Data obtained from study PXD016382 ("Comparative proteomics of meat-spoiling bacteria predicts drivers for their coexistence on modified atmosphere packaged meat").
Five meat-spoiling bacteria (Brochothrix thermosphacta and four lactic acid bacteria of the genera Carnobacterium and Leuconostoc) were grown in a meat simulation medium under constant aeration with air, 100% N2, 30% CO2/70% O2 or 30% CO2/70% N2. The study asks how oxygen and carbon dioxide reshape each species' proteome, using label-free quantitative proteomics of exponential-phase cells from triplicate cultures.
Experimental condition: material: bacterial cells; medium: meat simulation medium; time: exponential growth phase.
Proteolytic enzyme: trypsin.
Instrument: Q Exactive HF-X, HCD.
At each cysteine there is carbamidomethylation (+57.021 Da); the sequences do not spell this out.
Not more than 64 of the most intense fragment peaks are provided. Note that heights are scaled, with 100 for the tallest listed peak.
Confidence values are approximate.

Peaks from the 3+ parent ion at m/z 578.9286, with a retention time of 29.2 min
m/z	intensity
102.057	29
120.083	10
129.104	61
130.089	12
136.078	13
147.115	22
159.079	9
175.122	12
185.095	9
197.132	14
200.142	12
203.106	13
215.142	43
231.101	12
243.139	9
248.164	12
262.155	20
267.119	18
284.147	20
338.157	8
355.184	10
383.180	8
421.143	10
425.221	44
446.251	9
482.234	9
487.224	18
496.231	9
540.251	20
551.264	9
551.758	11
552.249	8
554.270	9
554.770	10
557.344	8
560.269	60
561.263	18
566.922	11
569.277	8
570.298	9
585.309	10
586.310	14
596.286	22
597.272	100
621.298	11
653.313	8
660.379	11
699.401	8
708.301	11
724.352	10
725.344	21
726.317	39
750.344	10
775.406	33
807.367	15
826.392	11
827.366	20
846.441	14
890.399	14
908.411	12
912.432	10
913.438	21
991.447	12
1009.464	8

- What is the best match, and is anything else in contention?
  KFSEEEGTTEGN[Deamidated]YSR - high, 99%

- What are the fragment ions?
  imm(E) (102.057), imm(F) (120.083), imm(Y) (136.078), y1 (175.122), y2 (262.155), y3 (425.221), b9-H2O 2+ (496.231), y4 (540.251), y5 (597.272), b5 (621.298), y6-H2O (708.301), y6 (726.317), b6 (750.344), b7 (807.367), y7 (827.366), b8-H2O (890.399), b8 (908.411), b9-H2O (991.447), b9 (1009.464)

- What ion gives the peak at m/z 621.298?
  m/z 621.298 is due to b5, that is, the first 5 residues (KFSEE), charge 1+.

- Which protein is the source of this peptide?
  LysM domain-containing protein (CKN69_10475, A0A7Z8CXA0, Carnobacterium divergens), residues 17 to 31 (other genes whose proteins hold it: 1).